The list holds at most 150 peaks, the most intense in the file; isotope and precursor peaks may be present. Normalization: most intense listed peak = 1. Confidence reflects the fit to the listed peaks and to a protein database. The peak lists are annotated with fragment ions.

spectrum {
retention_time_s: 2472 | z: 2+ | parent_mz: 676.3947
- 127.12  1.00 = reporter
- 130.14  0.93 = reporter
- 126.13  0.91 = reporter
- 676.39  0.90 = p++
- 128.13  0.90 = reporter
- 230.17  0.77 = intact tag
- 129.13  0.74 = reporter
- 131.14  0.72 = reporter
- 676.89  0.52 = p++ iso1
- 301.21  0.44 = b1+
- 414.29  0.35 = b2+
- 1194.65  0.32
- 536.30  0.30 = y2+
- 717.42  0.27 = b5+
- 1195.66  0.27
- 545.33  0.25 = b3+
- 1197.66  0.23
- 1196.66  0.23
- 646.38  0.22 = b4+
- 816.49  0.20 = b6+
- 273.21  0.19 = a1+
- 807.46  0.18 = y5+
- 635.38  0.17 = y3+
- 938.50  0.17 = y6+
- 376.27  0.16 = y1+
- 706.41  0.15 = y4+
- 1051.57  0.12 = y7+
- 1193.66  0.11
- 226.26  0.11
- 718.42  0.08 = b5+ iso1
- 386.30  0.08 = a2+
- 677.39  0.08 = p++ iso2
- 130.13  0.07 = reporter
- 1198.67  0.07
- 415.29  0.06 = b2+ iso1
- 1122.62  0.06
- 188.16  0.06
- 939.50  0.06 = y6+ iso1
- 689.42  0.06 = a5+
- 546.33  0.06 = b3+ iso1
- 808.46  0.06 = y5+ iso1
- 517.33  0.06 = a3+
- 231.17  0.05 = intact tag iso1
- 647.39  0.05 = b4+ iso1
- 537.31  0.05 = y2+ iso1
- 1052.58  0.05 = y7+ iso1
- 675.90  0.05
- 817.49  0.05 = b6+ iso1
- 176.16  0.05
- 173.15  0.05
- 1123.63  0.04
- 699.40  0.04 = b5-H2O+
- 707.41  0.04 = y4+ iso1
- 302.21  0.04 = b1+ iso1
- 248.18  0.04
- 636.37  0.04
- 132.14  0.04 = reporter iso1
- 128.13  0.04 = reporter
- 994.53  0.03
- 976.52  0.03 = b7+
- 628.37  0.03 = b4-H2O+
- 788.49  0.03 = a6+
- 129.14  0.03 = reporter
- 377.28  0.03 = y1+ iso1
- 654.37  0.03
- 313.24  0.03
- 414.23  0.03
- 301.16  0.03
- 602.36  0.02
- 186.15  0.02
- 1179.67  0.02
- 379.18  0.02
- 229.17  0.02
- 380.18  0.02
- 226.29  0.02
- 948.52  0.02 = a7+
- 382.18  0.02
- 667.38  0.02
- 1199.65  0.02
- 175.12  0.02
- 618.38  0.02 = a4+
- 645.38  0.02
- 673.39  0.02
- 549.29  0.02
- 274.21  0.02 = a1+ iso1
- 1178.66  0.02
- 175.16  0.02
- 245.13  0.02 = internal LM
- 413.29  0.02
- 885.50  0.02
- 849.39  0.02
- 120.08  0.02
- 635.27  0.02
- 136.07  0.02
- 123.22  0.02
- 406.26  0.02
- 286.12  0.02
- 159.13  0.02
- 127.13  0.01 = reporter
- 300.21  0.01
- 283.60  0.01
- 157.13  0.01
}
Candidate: [TMT6plex]-ALMTAVC[Carbamidomethyl]K[TMT6plex]
Probability: 99%
Chemical formula: C53[13C]8H108N12[15N]2O15S2
Precursor mass error: -1.5 ppm
Intensity explained: 83%
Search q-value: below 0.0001
Protein match: Eukaryotic translation initiation factor 4 gamma 3 (EIF4G3, O43432)
Location: 1465-1472
Species: Homo sapiens
Measured neutral mass: 1350.775 Da

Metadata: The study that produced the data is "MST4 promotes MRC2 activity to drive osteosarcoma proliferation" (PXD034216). Origin (species): Homo sapiens. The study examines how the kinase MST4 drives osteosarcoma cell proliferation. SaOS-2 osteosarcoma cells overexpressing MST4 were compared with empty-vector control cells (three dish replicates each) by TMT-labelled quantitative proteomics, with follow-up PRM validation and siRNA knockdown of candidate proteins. Conditions of this sample: strain: SaOS-2; material: osteosarcoma cells; tmt mix: MST4 overexpression and empty vector control, three replicates each. Protease: trypsin. Data were collected with HCD fragmentation on Orbitrap Fusion.